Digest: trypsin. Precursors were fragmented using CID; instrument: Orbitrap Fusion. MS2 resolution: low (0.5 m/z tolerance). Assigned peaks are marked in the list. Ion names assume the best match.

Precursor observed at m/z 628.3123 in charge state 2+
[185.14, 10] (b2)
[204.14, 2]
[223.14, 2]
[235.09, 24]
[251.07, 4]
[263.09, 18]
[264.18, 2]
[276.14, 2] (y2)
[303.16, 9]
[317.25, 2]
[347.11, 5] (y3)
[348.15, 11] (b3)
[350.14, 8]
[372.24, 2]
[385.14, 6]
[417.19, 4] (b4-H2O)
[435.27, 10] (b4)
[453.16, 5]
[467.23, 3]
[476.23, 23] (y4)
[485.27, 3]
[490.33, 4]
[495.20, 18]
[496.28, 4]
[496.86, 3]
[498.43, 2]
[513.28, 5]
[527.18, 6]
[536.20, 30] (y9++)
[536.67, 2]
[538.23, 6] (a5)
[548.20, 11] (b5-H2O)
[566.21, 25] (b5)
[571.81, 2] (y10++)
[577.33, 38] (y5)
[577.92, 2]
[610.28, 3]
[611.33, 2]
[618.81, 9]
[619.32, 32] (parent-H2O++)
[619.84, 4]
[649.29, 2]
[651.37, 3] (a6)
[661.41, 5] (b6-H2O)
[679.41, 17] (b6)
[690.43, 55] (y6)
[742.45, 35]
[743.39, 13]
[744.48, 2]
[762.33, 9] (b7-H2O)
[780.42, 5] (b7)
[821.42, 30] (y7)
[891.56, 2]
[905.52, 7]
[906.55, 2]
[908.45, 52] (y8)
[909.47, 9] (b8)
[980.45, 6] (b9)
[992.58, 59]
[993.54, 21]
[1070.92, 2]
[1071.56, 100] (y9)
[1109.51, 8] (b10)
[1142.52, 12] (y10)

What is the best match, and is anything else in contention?
IAYSMITEAEK (99%)

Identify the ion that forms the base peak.
m/z: 1071.56 | Ion: y9 | Description: the last 9 residues (YSMITEAEK), charge 1+